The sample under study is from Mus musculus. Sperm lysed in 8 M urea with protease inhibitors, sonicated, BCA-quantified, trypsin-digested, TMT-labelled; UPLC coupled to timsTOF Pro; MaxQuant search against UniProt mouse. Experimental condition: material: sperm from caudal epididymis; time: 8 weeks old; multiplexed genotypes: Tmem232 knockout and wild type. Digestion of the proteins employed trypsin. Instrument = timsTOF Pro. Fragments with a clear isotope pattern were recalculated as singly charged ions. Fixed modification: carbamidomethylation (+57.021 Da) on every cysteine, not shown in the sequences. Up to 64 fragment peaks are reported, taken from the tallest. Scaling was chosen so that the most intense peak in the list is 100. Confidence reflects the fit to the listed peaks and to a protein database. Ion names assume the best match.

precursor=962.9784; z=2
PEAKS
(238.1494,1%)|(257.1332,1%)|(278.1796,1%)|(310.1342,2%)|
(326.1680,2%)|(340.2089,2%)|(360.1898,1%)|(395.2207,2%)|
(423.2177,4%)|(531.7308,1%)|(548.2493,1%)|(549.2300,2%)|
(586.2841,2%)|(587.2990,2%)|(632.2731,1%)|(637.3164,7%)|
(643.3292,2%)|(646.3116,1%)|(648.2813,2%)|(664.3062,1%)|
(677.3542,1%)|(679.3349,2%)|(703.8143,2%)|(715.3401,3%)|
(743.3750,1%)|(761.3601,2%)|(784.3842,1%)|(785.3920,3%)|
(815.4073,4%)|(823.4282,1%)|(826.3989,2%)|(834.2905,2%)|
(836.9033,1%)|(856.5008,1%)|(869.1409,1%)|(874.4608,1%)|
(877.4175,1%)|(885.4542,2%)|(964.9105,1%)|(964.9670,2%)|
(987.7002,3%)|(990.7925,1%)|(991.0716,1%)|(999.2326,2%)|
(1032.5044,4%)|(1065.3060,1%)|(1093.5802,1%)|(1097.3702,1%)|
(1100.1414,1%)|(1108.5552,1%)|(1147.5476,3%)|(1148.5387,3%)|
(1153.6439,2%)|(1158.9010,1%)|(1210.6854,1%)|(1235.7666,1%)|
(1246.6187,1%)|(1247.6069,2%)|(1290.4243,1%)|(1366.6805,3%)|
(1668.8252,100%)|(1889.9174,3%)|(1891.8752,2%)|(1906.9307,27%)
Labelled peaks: 715.3401 = y5, 885.4542 = y7 +AV, 1032.5044 = y8 +F, 1147.5476 = y9 +D, 1246.6187 = y10 +V, 1668.8252 = y14, 679.3349 = b6, 826.3989 = y14-NH3 2+, 548.2493 = b5-H2O, 549.2300 = b5-NH3, 326.1680 = int(PDL), 637.3164 = int(PPDLVD)
Candidates, best first:
1. QQPPDLVDFAVEYFTR - 90%
Modified residues: none; Theoretical neutral mass: 1923.9367 Da; Taxon: Mus musculus